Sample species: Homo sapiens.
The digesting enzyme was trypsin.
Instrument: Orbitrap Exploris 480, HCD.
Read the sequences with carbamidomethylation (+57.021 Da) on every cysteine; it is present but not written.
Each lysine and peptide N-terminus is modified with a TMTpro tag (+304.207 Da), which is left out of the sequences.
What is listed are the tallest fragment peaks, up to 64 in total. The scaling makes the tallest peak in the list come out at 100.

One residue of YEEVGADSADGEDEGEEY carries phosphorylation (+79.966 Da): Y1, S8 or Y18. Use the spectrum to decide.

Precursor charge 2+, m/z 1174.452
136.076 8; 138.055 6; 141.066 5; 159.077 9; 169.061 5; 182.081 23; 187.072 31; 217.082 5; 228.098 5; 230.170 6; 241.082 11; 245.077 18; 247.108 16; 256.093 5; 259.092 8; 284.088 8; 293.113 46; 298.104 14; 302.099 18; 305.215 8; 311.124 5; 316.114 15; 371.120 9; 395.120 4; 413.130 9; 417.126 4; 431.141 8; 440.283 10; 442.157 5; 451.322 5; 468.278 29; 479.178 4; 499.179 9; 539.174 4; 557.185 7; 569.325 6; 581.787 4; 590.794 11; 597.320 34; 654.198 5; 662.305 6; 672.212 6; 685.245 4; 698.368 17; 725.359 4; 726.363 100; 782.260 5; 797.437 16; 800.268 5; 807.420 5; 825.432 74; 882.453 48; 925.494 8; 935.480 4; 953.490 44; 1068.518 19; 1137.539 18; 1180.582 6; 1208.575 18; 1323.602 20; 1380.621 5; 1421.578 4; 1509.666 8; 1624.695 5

The modification is on S8: YEEVGADS[Phospho]ADGEDEGEEY. b3 at 726.363, b4 at 825.432 and b5 at 882.453: consistent with S8, not with Y1. ion(s): y1 at 182.081, y2 at 311.124 and b10 at 1421.578 | fits: S8 | does not fit: Y18.

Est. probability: 0.99
Peak identities: 182.08 [y1], 311.12 [y2], 468.28 [b1], 597.32 [b2], 726.36 [b3], 825.43 [b4], 882.45 [b5], 953.49 [b6], 1068.52 [b7], 1421.58 [b10], 293.11 [y2-H2O], 479.18 [y4-H2O], 807.42 [b4-H2O], 935.48 [b6-H2O], 1137.54 [b8-H3PO4], 1208.58 [b9-H3PO4], 1323.60 [b10-H3PO4], 1380.62 [b11-H3PO4], 1509.67 [b12-H3PO4], 1624.70 [b13-H3PO4], 440.28 [a1], 569.33 [a2], 698.37 [a3], 797.44 [a4], 925.49 [a6], 159.08 [int AD-CO], 187.07 [int AD], 217.08 [int ED-CO], 241.08 [int EE-H2O], 245.08 [int ED], 259.09 [int EE], 284.09 [int DGE-H2O], 298.10 [int EGE-H2O], 302.10 [int DGE], 316.11 [int EGE], 417.13 [int DGED], 431.14 [int GEDE], 136.08 [imm Y], 305.22 [tag ion]